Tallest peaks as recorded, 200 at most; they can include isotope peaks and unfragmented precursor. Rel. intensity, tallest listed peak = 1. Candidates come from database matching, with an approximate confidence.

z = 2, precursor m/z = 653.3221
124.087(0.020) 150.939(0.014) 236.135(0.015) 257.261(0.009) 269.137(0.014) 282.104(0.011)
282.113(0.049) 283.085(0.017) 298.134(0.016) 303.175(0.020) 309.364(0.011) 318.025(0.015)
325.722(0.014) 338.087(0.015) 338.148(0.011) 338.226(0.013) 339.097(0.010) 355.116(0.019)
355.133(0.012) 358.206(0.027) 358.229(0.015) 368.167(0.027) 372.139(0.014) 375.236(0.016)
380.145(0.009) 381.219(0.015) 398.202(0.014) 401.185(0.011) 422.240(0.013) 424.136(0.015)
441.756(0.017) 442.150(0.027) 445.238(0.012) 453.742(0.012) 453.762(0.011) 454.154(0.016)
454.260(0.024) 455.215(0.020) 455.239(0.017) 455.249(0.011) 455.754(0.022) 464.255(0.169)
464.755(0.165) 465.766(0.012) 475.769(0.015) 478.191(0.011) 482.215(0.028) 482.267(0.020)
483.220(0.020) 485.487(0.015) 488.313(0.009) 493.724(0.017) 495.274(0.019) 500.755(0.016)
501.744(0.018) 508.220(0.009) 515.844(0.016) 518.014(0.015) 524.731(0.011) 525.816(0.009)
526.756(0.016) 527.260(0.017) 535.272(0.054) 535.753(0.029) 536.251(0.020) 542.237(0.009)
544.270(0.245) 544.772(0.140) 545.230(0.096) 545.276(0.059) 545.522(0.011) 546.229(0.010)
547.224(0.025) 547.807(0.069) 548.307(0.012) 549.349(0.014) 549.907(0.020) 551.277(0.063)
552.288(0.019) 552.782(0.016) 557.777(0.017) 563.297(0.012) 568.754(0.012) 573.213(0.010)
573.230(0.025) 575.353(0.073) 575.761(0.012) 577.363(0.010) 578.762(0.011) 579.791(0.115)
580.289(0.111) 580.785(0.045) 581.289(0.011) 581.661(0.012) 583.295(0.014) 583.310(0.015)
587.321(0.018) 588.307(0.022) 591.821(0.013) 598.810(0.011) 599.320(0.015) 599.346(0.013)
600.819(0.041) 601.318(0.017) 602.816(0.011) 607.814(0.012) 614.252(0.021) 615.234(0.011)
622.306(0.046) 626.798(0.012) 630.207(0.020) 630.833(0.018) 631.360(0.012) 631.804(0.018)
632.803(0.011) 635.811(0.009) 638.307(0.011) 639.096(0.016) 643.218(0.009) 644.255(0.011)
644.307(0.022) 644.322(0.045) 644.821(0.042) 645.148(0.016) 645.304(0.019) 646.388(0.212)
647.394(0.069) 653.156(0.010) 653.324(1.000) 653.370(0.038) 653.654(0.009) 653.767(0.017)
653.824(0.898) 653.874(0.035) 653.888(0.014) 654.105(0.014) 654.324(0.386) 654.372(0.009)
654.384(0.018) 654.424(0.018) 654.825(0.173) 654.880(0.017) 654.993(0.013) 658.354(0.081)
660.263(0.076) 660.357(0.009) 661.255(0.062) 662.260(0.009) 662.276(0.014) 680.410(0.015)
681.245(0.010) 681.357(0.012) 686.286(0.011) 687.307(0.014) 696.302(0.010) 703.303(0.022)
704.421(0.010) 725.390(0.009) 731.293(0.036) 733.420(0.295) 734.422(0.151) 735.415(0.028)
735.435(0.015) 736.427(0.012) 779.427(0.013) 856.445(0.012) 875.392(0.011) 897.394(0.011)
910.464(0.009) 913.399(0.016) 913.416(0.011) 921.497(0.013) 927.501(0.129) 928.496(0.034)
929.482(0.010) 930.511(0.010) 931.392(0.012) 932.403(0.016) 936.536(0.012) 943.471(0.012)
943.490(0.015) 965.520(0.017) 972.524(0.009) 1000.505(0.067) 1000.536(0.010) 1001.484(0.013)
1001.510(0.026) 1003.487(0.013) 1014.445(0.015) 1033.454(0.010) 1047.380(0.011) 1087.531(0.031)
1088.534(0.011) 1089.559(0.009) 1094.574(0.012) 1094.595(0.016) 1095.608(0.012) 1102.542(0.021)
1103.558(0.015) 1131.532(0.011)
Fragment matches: 375.236 = y3, 488.313 = y4, 575.353 = y5, 646.388 = y6, 733.420 = y7, 927.501 = y8, 464.255 = y8^2+, 1087.531 = y9, 544.270 = y9^2+, 579.791 = y10^2+, 573.230 = b4, 660.263 = b5, 731.293 = b6, 1131.532 = b10, 358.206 = y3-NH3, 910.464 = y8-NH3, 455.249 = y8-H2O^2+, 535.272 = y9-H2O^2+, 535.753 = y9-NH3^2+, 913.399 = b8-H2O, 1014.445 = b9-H2O, 545.230 = a4, 703.303 = a6, 644.322 = p-H2O^2+, 653.324 = p^2+, 442.150 = int. C(+57.02)H(+57.02)S, 464.755 = y8^2+ isotope, 536.251 = y9-NH3^2+ isotope, 544.772 = y9^2+ isotope, 545.276 = y9^2+ 2nd isotope, 546.229 = a4 isotope, 580.289 = y10^2+ isotope, 644.821 = p-H2O^2+ isotope, 647.394 = y6 isotope, 734.422 = y7 isotope, 928.496 = y8 isotope, 1088.534 = y9 isotope
Top candidate: FAC(+57.02)H(+57.02)SASLTVR, probability 90%
PTMs: carbamidomethylation on C3 and carbamidomethylation on H4; Calculated monoisotopic mass: 1304.6296 Da; Mass error: +0.1 ppm; Share of listed intensity explained: 46%; Bonds covered: 9 of 10; From protein: Non-POU domain-containing octamer-binding protein (NONO, Q15233); Protein positions: 143-153; Taxon: Homo sapiens; Measured neutral mass: 1304.630 Da

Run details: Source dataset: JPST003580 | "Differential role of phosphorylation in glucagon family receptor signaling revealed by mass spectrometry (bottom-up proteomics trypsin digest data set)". The material is from Homo sapiens. Recorded for this sample: strain: FreeStyle 293-F; material: cells; treatment: biotinylated GCGR agonist; dose: 1 µM; time: 10 min. Cleavage enzyme: trypsin.